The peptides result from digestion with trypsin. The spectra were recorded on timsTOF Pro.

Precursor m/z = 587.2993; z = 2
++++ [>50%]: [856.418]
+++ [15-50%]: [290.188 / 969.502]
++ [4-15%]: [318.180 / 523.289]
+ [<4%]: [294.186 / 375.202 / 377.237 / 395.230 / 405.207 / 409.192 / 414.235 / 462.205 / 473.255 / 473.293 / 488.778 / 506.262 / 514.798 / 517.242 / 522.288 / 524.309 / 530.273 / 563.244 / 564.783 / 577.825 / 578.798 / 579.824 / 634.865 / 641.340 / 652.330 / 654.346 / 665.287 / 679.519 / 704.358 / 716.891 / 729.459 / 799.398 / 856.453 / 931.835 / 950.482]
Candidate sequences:
1) [Carbamidomethyl]-FLGFEQTFK, 0.85
Modifications: carbamidomethylation on the N-terminus; Chemical formula: C57H80N12O15; Observed mass: 1172.584 Da
Matched peaks: 856.418 = y_7; 290.188 = a_2; 969.502 = y_8; 318.180 = b_2; 523.289 = y_4; 652.330 = y_5; 395.230 = y_3; 799.398 = y_6; 375.202 = b_3; 506.262 = y_4-NH3